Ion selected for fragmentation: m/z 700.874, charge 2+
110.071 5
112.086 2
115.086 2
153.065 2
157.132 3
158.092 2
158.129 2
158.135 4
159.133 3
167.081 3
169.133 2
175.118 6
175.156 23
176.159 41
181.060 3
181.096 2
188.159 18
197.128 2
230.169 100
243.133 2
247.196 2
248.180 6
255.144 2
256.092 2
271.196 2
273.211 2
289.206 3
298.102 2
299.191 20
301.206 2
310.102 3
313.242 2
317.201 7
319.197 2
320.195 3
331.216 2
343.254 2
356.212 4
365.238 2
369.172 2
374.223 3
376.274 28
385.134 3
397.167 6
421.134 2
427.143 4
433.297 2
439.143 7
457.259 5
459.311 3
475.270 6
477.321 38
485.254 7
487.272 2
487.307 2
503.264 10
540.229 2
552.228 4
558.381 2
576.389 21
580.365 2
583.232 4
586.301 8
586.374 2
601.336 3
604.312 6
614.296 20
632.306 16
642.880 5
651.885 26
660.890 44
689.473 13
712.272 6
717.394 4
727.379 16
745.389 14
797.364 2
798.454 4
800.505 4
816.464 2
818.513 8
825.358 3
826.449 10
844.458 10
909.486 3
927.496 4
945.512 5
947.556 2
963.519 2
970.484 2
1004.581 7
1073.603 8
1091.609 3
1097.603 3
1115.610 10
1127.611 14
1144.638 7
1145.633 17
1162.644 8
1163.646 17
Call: [+229.1629]-S[+79.9663]EGELISK[+229.1629] (likely, 70%)
Fragment assignments: 230.169 = tag ion, 369.172 = a1, 376.274 = y1, 397.167 = b1, 485.254 = b3-H3PO4, 558.381 = y3-H2O, 576.389 = y3, 583.232 = b3, 614.296 = b4-H3PO4, 651.885 = prec-H3PO4++, 689.473 = y4, 712.272 = b4, 727.379 = b5-H3PO4, 797.364 = a5, 800.505 = y5-H2O, 818.513 = y5, 825.358 = b5, 927.496 = b7-H3PO4, 1004.581 = y7

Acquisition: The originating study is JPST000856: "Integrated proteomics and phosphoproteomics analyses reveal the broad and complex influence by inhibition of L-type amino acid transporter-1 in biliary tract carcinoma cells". Organism: Homo sapiens. The sample: strain: KKU-100; material: biliary tract cancer cells; extract: IMAC phosphopeptide enrichment. Cleaved with trypsin. Instrument of acquisition: Q Exactive.